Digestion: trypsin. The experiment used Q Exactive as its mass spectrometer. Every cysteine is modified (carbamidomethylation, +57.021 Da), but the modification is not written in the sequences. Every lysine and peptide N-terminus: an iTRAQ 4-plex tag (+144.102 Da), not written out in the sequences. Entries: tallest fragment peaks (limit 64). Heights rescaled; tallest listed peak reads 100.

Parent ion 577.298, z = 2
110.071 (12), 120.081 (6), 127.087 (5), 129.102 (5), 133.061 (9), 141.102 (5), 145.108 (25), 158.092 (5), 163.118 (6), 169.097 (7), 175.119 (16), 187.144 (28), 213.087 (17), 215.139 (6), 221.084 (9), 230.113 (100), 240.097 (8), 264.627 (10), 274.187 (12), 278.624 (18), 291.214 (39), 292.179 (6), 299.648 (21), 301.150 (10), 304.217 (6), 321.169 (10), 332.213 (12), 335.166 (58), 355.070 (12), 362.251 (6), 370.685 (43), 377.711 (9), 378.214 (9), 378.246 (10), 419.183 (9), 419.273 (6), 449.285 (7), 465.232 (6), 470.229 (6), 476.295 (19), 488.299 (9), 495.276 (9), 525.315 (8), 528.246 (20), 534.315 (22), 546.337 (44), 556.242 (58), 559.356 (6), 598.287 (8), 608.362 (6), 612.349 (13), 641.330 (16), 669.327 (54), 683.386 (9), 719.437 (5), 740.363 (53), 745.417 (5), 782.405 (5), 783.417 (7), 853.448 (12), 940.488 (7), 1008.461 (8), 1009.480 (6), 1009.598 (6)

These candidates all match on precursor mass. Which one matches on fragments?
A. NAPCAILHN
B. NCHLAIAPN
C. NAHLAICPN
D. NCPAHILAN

Choice B (NCHLAIAPN). b and y ions matched in the spectrum: 1 for A, 10 for B, 2 for C and 2 for D.

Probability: 99%
Peak annotations: 110.071 [imm. H], 133.061 [y1], 141.102 [int(AP-CO)], 145.108 [tag ion], 169.097 [int(AP)], 213.087 [y2-NH3], 230.113 [y2], 301.150 [y3], 335.166 [b4²⁺], 370.685 [b5²⁺], 419.183 [b2], 528.246 [a3], 556.242 [b3], 641.330 [a4], 669.327 [b4], 740.363 [b5], 853.448 [b6]